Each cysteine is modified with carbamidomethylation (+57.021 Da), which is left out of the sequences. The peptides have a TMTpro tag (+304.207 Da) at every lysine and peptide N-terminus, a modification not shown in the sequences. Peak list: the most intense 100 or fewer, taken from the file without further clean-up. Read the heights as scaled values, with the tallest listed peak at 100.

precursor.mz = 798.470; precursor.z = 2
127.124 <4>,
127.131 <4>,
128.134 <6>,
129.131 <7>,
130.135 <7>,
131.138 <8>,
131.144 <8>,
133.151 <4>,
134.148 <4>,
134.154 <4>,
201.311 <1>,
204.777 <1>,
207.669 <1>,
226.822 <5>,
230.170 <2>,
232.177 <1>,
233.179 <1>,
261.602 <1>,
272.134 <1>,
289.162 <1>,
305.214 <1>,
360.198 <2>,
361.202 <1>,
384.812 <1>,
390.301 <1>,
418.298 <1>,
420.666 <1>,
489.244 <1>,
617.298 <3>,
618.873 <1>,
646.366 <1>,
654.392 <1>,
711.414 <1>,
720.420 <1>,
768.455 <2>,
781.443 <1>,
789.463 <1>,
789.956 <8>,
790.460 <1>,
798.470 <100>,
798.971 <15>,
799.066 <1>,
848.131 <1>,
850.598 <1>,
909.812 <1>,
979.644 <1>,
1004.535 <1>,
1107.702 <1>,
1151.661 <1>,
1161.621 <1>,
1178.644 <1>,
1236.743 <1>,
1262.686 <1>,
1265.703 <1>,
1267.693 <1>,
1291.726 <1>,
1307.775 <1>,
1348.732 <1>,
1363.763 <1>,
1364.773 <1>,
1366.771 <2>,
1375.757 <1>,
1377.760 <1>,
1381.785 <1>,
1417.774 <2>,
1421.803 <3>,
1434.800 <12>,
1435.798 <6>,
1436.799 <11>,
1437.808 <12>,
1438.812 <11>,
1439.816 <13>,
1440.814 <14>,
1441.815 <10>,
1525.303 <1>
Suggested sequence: LKEQEANR (high, 99%)
Modifications: only the fixed ones; Chemical formula: C56[13C]14H120N16[15N]4O21; Monoisotopic mass: 1594.9288 Da; Intensity explained: 62%; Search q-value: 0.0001; Protein match: Lysine--tRNA ligase (lysS, Q6MKP9); Taxon: Bdellovibrio bacteriovorus; Observed mass: 1594.925 Da; Stretches of unproven order: none
Annotation: 127.124 reporter, 127.131 reporter, 128.134 reporter, 129.131 reporter, 130.135 reporter, 131.138 reporter, 131.144 reporter, 133.151 reporter, 134.148 reporter, 134.154 reporter, 272.134 y2-NH3, 289.162 y2, 305.214 intact tag, 360.198 y3, 361.202 y3 M+1, 390.301 a1, 418.298 b1, 489.244 y4, 617.298 y5, 618.873 b5(2+), 654.392 b6(2+), 711.414 b7(2+), 789.463 p-H2O(2+), 789.956 p-NH3(2+), 790.460 p-NH3(2+) M+1, 798.470 p(2+), 798.971 p(2+) M+1, 850.598 b2, 979.644 b3, 1107.702 b4, 1161.621 y7-NH3, 1178.644 y7, 1236.743 b5, 1307.775 b6

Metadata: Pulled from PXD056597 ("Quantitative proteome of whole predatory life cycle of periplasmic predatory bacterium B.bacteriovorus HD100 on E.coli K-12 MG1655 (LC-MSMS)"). Organism(s): Bdellovibrio bacteriovorus HD100. Sample details: strain: HD100 and K-12 MG1655; material: cell pellet; genotype: wild type; medium: Ca/HEPES buffer. The peptides come from proteins digested with trypsin. The peptides were measured on Orbitrap Fusion Lumos.